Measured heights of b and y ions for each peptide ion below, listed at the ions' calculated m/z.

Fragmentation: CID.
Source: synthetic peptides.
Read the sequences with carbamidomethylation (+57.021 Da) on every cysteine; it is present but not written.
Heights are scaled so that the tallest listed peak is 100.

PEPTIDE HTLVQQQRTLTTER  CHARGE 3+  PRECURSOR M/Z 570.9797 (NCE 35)
175.119/3 y1
203.108/1 y3^2
226.137/1 b4^2
239.114/12 b2
290.166/3 b5^2
304.162/1 y2
352.198/1 b3
354.195/1 b6^2
405.209/1 y3
438.749/1 y7^2
451.266/2 b4
496.275/1 b8^2
502.778/1 y8^2
506.257/2 y4
546.799/1 b9^2
579.325/1 b5
603.341/1 b10^2
619.341/1 y5
630.836/10 y10^2
653.865/1 b11^2
680.371/22 y11^2
704.389/2 b12^2
707.383/1 b6
720.389/3 y6
736.913/100 y12^2
768.910/12 b13^2
787.436/96 y13^2
835.442/1 b7
1205.675/1 b10

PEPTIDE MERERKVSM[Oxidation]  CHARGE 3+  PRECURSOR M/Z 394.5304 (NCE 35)
166.053/29 y1
209.099/1 b3^2
240.628/1 y4^2
253.085/6 y2
261.090/7 b2
273.621/1 b4^2
318.679/10 y5^2
352.154/23 y3
415.719/13 b6^2
417.191/5 b3
461.250/23 y7^2
465.253/16 b7^2
480.249/3 y4
508.769/100 b8^2
525.772/8 y8^2
546.234/5 b4
636.350/1 y5
702.335/1 b5
765.392/1 y6
830.430/1 b6

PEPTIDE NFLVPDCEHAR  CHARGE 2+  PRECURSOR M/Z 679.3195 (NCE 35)
246.156/1 y2
262.119/7 b2
336.648/1 y5^2
375.203/39 b3
383.215/1 y3
394.161/1 y6^2
442.688/5 y7^2
474.271/18 b4
492.222/3 y8^2
512.258/1 y4
548.764/7 y9^2
556.745/1 b9^2
571.324/1 b5
622.298/3 y10^2
672.288/3 y5
686.351/1 b6
787.315/1 y6
846.381/1 b7
884.368/100 y7
975.424/1 b8
983.436/15 y8
1096.520/4 y9
1112.483/1 b9
1183.520/1 b10
1243.589/1 y10